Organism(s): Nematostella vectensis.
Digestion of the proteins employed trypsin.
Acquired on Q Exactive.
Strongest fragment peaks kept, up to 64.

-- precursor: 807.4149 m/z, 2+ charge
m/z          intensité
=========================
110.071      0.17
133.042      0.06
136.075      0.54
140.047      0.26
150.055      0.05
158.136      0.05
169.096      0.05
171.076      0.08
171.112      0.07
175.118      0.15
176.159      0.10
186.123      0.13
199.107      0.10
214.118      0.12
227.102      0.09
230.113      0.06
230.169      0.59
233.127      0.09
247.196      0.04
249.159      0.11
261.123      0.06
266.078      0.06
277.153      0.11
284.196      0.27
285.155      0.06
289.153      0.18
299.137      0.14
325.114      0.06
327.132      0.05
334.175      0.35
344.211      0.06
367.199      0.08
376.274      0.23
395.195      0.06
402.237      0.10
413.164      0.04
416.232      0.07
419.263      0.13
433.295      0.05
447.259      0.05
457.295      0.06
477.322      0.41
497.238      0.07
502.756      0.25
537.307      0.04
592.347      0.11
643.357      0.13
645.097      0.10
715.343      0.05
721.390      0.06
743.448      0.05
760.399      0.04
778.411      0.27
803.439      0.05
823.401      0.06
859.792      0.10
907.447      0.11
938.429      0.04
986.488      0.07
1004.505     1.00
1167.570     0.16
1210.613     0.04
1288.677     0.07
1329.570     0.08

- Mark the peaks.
  376.274 is y_1+ +K(+229.16), 477.322 is y_2+ +T, 592.347 is y_3+ +D, 721.390 is y_4+ +E, 778.411 is y_5+ +G, 907.447 is y_6+ +E, 1004.505 is y_7+ +P, 502.756 is y_7++, 1167.570 is y_8+ +Y, 171.112 is b_2+ +LG, 284.196 is b_3+ +L, 447.259 is b_4+ +Y, 760.399 is y_5-H2O+, 986.488 is y_7-H2O+, 419.263 is a_4+, 199.107 is internal PE-CO, 227.102 is internal PE, 233.127 is internal YP-CO, 249.159 is internal LY-CO, 261.123 is internal YP, 277.153 is internal LY, 299.137 is internal YY-CO, 327.132 is internal YY, 334.175 is internal GLY, 413.164 is internal PEGE, 497.238 is internal GLYY, 136.075 is imm. Y, 230.169 is whole tag

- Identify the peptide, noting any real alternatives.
  LGLYYPEGEDTK(+229.16)
Assignment confidence: very strong

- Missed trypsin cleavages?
  No, none.

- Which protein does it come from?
  Thrombospondin (M4LY86), residues 123 to 134.

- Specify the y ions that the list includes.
  y1, y2, y3, y4, y5, y6, y7 and y8.

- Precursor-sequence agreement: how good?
  Since the calculated m/z is 807.4166, the error works out to -2.2 ppm.